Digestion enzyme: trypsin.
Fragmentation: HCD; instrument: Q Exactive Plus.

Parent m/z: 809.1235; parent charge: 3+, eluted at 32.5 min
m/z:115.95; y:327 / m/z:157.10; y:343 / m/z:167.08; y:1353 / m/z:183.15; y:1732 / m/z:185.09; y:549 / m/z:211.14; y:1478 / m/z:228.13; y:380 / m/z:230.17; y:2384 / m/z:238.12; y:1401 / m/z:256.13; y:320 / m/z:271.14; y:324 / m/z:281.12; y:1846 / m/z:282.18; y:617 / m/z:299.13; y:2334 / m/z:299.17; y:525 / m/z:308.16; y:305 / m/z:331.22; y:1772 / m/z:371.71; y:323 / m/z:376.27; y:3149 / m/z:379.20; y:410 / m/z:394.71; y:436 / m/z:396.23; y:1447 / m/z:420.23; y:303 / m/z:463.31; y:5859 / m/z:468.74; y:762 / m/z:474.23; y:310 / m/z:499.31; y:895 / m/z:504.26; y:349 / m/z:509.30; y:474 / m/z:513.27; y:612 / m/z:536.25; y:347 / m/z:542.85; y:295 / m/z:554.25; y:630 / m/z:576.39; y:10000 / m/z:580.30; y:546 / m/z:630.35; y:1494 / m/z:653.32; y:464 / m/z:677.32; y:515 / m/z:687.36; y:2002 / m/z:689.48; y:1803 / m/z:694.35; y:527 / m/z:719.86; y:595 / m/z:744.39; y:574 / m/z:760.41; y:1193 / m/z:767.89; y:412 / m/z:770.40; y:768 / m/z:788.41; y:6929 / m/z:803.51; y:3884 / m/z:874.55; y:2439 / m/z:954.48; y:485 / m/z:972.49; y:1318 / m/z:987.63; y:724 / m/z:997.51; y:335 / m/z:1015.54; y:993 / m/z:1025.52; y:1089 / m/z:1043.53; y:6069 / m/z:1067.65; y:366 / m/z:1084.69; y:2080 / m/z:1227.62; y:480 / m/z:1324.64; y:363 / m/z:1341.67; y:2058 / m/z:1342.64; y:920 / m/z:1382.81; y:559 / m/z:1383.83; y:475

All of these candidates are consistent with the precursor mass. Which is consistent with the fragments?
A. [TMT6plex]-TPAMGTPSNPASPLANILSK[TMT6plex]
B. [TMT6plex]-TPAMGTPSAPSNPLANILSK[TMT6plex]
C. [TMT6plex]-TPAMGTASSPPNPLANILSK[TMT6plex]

Answer B: [TMT6plex]-TPAMGTPSAPSNPLANILSK[TMT6plex]. b and y ions matched in the spectrum: 16 for A, 19 for B and 16 for C.

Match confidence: confident
Ion assignments: int PS-CO at 157.10, int PS-H2O at 167.08, int PL-CO at 183.15, int PS at 185.09, int PL at 211.14, int NI at 228.13, cleaved tag at 230.17, int GTP-H2O at 238.12, int GTP at 256.13, int PSN-H2O at 281.12, int PLA at 282.18, int PSN at 299.13, b1 at 331.22, y1 at 376.27, y2 at 463.31, b3 at 499.31, int PLANI at 509.30, y8²⁺ at 542.85, int PSAPSN at 554.25, y3 at 576.39, int PSNPLA at 580.30, b4 at 630.35, b5 at 687.36, y4 at 689.48, b6-H2O at 770.40, b6 at 788.41, y5 at 803.51, y6 at 874.55, b8-H2O at 954.48, b8 at 972.49, y7 at 987.63, a9 at 1015.54, b9-H2O at 1025.52, b9 at 1043.53, y8-NH3 at 1067.65, y8 at 1084.69, b11 at 1227.62, b12-NH3 at 1324.64, b12 at 1341.67, y11 at 1382.81